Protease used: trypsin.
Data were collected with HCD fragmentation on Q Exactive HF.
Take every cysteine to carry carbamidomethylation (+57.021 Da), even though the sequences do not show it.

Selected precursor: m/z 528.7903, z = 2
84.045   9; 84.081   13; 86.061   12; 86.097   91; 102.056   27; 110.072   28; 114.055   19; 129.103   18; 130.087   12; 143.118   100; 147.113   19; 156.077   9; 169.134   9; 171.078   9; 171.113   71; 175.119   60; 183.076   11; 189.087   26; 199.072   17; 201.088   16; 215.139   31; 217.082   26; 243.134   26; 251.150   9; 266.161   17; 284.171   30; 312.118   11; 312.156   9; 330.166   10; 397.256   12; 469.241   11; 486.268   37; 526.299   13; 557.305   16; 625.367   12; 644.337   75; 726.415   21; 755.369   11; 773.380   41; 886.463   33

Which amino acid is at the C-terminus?
It is arginine (R).

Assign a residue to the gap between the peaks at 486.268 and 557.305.
It works out to 71.037, which fits alanine (A) (residue mass 71.037).

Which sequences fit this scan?
AVLESAPVDR (99%)

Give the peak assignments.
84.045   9 immonium E-H2O; 84.081   13 ?; 86.061   12 ?; 86.097   91 immonium L/I; 102.056   27 immonium E; 110.072   28 ?; 114.055   19 ?; 129.103   18 ?; 130.087   12 ?; 143.118   100 a_2+; 147.113   19 ?; 156.077   9 ?; 169.134   9 ?; 171.078   9 ?; 171.113   71 b_2+; 175.119   60 y_1+; 183.076   11 ?; 189.087   26 int. ES-CO; 199.072   17 int. ES-H2O; 201.088   16 ?; 215.139   31 int. LE-CO; 217.082   26 int. ES; 243.134   26 int. LE; 251.150   9 ?; 266.161   17 ?; 284.171   30 ?; 312.118   11 ?; 312.156   9 int. PVD; 330.166   10 int. LES; 397.256   12 ?; 469.241   11 y_4-NH3+; 486.268   37 y_4+; 526.299   13 ?; 557.305   16 y_5+; 625.367   12 ?; 644.337   75 y_6+; 726.415   21 ?; 755.369   11 y_7-H2O+; 773.380   41 y_7+; 886.463   33 y_8+

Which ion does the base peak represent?
m/z 143.118 is assigned as a_2+, that is, the first 2 residues (AV), charge 1+, minus CO.

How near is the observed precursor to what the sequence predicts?
Referenced to the computed m/z of 528.7878, the error is +4.7 ppm.